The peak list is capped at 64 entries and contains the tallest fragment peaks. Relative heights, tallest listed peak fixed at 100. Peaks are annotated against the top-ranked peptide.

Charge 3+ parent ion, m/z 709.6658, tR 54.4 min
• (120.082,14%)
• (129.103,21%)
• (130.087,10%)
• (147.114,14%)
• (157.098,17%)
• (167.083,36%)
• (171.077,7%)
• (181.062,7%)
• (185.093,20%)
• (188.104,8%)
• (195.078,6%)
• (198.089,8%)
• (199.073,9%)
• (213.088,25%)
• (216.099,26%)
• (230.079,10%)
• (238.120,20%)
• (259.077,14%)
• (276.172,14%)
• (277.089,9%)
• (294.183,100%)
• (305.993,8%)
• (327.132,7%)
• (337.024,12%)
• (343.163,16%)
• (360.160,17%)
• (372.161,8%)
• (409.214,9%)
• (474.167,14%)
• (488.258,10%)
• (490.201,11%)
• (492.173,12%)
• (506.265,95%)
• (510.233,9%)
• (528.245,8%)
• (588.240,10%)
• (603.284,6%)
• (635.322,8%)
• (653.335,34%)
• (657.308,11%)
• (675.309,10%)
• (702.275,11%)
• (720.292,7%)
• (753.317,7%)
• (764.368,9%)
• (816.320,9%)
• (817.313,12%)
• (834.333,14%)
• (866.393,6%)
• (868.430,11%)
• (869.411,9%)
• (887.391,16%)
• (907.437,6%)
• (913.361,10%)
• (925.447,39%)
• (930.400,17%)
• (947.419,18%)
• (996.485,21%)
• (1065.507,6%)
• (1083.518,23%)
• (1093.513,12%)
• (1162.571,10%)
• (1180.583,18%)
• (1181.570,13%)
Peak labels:
| m/z | ion |
|---|---|
| 120.082 | imm(F) |
| 129.103 | y1-H2O |
| 130.087 | y1-NH3 |
| 147.114 | y1 |
| 157.098 | internal PS-CO |
| 167.083 | internal PS-H2O |
| 185.093 | internal PS |
| 188.104 | a2 |
| 198.089 | b2-H2O |
| 199.073 | b2-NH3 |
| 213.088 | internal PD |
| 216.099 | b2 |
| 230.079 | internal DN |
| 259.077 | internal EM[Oxidation]-H2O |
| 276.172 | y2-H2O |
| 277.089 | internal EM[Oxidation] |
| 294.183 | y2 |
| 327.132 | b3-H2O |
| 343.163 | internal LDN |
| 360.160 | internal FPD |
| 409.214 | y3 |
| 474.167 | b4-H2O |
| 488.258 | y4-H2O |
| 490.201 | internal M[Oxidation]LDN |
| 506.265 | y4 |
| 528.245 | internal PSAGSQ |
| 588.240 | b5-NH3 |
| 635.322 | y5-H2O |
| 653.335 | y5 |
| 702.275 | b6-H2O |
| 720.292 | b6 |
| 764.368 | y6-NH3 |
| 816.320 | b7-H2O |
| 817.313 | b7-NH3 |
| 834.333 | b7 |
| 868.430 | y7 |
| 907.437 | y8-H2O |
| 925.447 | y8 |
| 930.400 | b8-NH3 |
| 947.419 | b8 |
| 996.485 | y9 |
| 1065.507 | y10-H2O |
| 1083.518 | y10 |
| 1162.571 | y11-H2O |
Possible peptides:
1. NTEM[Oxidation]LDNLPSAGSQFPDFK (0.99)
Elemental formula: C92H139N23O33S
Share of listed intensity explained: 80%
Backbone bonds with an ion: 13 of 18
Organism: Homo sapiens

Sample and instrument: The sample derives from Homo sapiens. Protease for the digest: trypsin. The spectra were recorded with HCD fragmentation.